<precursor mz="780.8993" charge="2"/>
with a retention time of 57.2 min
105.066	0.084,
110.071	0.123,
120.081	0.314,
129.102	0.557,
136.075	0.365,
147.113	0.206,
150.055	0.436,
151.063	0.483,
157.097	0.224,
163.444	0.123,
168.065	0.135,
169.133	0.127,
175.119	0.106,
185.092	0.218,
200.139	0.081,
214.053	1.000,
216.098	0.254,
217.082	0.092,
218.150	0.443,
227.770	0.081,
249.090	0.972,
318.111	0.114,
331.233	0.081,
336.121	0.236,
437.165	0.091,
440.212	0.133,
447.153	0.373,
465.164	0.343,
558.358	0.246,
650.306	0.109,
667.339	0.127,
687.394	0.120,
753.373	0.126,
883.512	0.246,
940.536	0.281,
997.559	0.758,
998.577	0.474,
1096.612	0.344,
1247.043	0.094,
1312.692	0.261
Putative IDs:
- TM(+15.99)SEVGGPVENLIAK [99%]
Elemental formula: C66H113N17O24S
Calculated mass: 1559.7865 Da
Error: -1.6 ppm
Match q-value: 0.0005
Observed mass: 1559.784 Da
Residues the ladder does not order: T1-M2, P8-V9, N11-L12
Ions assigned:
* 129.102 = y1-H2O
* 147.113 = y1
* 157.097 = internal-VG
* 185.092 = b2-CH4SO
* 200.139 = y2-H2O
* 217.082 = internal-SE
* 218.150 = y2
* 249.090 = b2
* 318.111 = b3-H2O
* 331.233 = y3
* 336.121 = b3
* 437.165 = a4
* 440.212 = internal-PVEN
* 447.153 = b4-H2O
* 465.164 = b4
* 558.358 = y5
* 687.394 = y6
* 883.512 = y8
* 940.536 = y9
* 997.559 = y10
* 1312.692 = y13

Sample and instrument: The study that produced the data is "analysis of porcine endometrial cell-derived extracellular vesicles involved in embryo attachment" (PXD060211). Species: Sus scrofa domesticus. The study asks how hormone treatment of primary porcine endometrial cells changes the protein cargo of their secreted extracellular vesicles and their effect on embryo attachment. Vesicles from untreated cells and from cells treated with diestrus-like estradiol plus progesterone were compared by proteomics, with three biological replicates per group. Digest: trypsin. The mass spectrometer used for acquisition was Q Exactive.